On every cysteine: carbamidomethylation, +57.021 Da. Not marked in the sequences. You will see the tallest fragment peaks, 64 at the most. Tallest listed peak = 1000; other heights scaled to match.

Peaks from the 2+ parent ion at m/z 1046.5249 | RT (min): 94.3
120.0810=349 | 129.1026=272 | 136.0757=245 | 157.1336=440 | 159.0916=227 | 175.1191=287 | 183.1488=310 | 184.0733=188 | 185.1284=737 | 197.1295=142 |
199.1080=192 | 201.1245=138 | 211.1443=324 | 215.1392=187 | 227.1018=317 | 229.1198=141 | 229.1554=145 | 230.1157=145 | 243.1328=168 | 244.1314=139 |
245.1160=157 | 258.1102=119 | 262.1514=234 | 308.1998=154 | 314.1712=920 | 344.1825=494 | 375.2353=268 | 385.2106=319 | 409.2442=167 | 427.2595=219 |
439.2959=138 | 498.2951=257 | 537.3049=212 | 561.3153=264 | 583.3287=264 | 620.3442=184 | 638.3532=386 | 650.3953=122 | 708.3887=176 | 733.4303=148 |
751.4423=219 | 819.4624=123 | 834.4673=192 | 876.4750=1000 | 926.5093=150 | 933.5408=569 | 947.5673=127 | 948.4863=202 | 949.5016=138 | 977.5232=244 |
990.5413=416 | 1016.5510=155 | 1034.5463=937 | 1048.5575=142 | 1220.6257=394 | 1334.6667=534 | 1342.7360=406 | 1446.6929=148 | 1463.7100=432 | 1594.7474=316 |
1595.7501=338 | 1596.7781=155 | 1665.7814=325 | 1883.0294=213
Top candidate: AIEIAMENWGTPAFWLSR
How sure: 99%
Mods: none | Formula: C97H142N24O26S | Calculated monoisotopic mass: 2091.0248 Da | Error: +5.0 ppm | Backbone bonds with an ion: 15 of 17 | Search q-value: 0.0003 | Source protein: Actin-related protein 4 (ARP4, A0ABP0AR30) | Location: 171-188 | Stretches of unproven order: A1-I2, P12-A13
Annotation: 120.0810 (Imm-F), 157.1336 (a2), 159.0916 (Imm-W), 175.1191 (y1), 185.1284 (b2), 199.1080 (TP internal), 201.1245 (LS internal), 215.1392 (IE-CO internal), 243.1328 (IE internal), 262.1514 (y2), 314.1712 (b3), 375.2353 (y3), 409.2442 (b4-H2O), 427.2595 (b4), 498.2951 (b5), 561.3153 (y4), 708.3887 (y5), 876.4750 (y7), 977.5232 (y8), 1034.5463 (y9), 1220.6257 (y10), 1334.6667 (y11), 1446.6929 (y12-NH3), 1463.7100 (y12), 1594.7474 (y13), 1595.7501 (y13 iso1), 1665.7814 (y14)

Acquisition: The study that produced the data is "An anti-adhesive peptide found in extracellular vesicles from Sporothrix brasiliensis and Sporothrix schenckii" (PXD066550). Material from Sporothrix sp. was analysed. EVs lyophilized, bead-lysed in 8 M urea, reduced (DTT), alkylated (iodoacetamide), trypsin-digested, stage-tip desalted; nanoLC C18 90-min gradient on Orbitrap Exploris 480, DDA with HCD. Digestion: trypsin. Fragment spectra were generated by HCD and measured on Orbitrap Exploris 480.